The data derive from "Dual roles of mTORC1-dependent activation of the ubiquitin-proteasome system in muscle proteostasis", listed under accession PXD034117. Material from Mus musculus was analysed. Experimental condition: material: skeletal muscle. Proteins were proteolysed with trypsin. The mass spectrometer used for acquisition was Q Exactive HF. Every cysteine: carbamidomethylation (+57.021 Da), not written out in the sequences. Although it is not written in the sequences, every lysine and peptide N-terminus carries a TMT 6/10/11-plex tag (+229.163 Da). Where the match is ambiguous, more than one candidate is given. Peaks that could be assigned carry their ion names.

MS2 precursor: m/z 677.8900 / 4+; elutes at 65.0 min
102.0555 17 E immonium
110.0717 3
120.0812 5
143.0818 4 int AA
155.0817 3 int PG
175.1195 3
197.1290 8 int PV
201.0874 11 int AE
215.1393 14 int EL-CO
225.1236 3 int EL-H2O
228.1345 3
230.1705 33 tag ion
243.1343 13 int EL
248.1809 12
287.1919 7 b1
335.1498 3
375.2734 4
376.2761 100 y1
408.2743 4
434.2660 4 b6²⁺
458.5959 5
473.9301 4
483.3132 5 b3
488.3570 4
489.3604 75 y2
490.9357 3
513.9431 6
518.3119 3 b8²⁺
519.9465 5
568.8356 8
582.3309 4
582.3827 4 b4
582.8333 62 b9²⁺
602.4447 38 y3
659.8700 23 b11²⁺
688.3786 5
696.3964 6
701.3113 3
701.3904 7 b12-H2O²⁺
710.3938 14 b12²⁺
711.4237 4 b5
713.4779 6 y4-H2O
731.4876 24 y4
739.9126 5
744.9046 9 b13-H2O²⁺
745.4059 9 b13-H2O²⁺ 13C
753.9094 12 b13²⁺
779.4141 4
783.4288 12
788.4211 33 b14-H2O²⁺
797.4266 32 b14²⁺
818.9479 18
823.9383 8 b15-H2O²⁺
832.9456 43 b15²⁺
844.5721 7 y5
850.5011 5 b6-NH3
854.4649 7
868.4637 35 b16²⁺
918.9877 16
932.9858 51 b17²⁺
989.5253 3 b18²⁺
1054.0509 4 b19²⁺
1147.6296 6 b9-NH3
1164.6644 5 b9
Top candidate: GPVVERPAEPGTSSAAELELLK
How sure: confident, 99%
Modified residues: only the fixed ones | Explained intensity: 83% | Bonds covered: 18 of 21 | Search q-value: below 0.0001 | Protein: Xaa-Arg dipeptidase (Pm20d2, A3KG59) | Order taken from the database: P2-V3, P7-A8, P10-G11